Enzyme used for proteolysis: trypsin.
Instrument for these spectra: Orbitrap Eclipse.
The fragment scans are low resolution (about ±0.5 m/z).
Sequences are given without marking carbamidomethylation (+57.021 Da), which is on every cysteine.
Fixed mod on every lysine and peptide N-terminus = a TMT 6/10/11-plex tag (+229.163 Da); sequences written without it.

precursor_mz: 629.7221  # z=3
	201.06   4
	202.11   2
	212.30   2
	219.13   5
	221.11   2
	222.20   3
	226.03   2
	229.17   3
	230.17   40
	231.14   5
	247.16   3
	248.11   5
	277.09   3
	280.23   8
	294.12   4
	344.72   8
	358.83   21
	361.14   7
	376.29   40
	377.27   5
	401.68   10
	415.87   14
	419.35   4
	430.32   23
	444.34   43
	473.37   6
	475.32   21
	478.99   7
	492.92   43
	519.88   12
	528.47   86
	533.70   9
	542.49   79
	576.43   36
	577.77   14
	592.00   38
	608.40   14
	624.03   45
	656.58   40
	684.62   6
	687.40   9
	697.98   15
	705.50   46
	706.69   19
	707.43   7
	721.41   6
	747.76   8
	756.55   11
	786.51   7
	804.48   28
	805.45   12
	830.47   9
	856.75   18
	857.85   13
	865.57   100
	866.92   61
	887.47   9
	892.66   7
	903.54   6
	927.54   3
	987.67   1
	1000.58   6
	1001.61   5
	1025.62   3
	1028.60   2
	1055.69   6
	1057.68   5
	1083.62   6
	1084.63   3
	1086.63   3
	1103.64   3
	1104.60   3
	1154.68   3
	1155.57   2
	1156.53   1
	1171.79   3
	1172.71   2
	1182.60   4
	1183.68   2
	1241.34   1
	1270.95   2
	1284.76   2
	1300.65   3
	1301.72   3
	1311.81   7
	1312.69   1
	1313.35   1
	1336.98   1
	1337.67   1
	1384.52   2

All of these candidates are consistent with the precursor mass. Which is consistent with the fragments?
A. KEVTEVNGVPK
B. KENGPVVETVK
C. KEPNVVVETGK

(B)
b and y ions matched to peaks: 8 for A, 24 for B and 7 for C.

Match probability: 99%
Annotation: 542.49 b6++; 705.50 y4+; 624.03 parent-H2O+++; 492.92 b5++; 444.34 b4++; 376.29 y1+; 656.58 b8++; 592.00 b7++; 576.43 y3+; 804.48 y5+; 358.83 b2++; 475.32 y2+; 706.69 y4+ 13C; 697.98 b9-H2O++; 415.87 b3++; 577.77 y9-NH3++ or y9-H2O++; 805.45 y5+ 13C; 756.55 b10++; 533.70 b6-H2O++ or b6-NH3++; 687.40 y4-H2O+; 830.47 b3+; 887.47 b4+; 1311.81 b8+; 786.51 y5-H2O+; 1083.62 b6+; 1000.58 y7+; 903.54 y6+; 377.27 y1+ 13C; 1057.68 y8+; 1182.60 b7+; 1171.79 y9+; 1300.65 y10+; 1084.63 b6+ 13C; 1183.68 b7+ 13C; 1172.71 y9+ 13C; 1312.69 b8+ 13C